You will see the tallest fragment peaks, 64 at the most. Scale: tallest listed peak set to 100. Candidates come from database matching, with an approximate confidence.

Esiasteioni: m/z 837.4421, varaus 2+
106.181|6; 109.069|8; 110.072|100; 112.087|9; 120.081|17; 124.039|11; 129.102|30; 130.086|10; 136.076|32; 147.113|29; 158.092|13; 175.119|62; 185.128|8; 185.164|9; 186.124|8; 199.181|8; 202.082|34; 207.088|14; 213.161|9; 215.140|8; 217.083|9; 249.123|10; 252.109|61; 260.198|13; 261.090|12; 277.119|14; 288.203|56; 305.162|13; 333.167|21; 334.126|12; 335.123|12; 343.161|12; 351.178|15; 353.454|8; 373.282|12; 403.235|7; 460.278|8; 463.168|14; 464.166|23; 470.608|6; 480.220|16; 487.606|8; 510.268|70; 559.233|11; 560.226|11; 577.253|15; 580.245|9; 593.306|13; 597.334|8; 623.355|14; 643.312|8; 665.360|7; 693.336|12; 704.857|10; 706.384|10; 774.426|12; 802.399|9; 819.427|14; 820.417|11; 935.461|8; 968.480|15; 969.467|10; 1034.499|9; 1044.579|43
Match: HNVELIGANEHAIEK
Conf.: 90%
Could also be: none found
Elemental formula: C72H116N22O24
Monoisotopic mass: 1672.8533 Da
Error: +9.8 ppm
Share of listed intensity explained: 32%
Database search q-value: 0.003
Protein match: Carbamoyl phosphate synthase large chain (carB, A0ABR4R870)
Position in protein: 111-125
Taxon: Bordetella bronchiseptica
Order not fixed by the main ion series: H1-N2, G7-E10, I13-E14
Fragment assignments: y1+ (147.113), y4+ (460.278), y5+ (597.334), y9+ (968.480), b2+ (252.109), b3+ (351.178), b4+ (480.220), b5+ (593.306), b6+ (706.384), b12++ (643.312), y1-H2O+ (129.102), y1-NH3+ (130.086), b3-H2O+ (333.167), internal NVE (343.161), Imm-H (110.072)

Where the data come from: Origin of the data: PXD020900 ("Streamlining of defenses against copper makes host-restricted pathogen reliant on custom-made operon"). Species of origin: Bordetella bronchiseptica. Conditions of this sample: material: cells; medium: Stainer-Scholte medium. Peptides were generated by digestion with trypsin. The peptides were measured on Q Exactive.